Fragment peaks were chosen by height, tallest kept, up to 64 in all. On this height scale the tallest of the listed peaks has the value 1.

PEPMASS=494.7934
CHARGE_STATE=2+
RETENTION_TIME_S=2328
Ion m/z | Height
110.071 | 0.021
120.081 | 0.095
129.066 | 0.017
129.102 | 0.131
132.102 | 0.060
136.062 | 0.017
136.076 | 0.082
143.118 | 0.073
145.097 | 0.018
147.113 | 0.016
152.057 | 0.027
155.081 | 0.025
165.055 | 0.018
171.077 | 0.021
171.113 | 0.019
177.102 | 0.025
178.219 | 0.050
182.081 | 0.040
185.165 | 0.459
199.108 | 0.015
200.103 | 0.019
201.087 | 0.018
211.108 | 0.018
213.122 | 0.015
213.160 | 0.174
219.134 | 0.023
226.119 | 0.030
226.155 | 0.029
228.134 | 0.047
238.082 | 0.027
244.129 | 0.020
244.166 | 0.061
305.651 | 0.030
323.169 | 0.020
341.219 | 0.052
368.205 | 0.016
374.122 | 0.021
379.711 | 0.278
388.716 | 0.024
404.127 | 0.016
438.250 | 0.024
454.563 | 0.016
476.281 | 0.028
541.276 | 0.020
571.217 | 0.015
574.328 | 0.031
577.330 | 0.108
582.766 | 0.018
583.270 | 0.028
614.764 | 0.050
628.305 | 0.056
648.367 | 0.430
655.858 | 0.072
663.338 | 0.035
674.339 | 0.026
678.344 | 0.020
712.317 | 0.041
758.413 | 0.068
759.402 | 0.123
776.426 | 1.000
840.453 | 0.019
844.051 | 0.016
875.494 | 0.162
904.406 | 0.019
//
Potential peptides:
- IVQATRTSL (confidence 0.99)
PTMs: none; Intensity explained: 67%; Cleavages seen: 7 of 8; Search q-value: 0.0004; Protein's organism: Homo sapiens; Precursor neutral mass: 987.572 Da; Order not shown by the fragments: R6-T7
Assignments:
  776.426 y7
  185.165 a2
  648.367 y6
  379.711 y7-H2O++
  213.160 b2
  875.494 y8
  759.402 y7-NH3
  577.330 y5
  758.413 y7-H2O
  132.102 y1
  341.219 b3
  228.134 internal-VQ
  476.281 y4
  388.716 y7++
  438.250 y8++
  219.134 y2
  200.103 internal-QA
  840.453 b8-NH3

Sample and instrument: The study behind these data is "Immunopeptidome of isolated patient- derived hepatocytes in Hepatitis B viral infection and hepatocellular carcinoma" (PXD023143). Source species: Homo sapiens. HLA-I immunoprecipitation from isolated hepatocytes; peptides eluted with 0.15% TFA, 10 kDa filtered, C18/HLB desalted; nanoLC (50 cm C18, 2 h gradient) on Orbitrap Fusion Lumos, positive mode, DDA with HCD fragmentation. Sample details: extract: HLA-I bound peptides (immunoprecipitation). Peptides analyzed as is, no protease digest. Instrument: Orbitrap Fusion Lumos, HCD.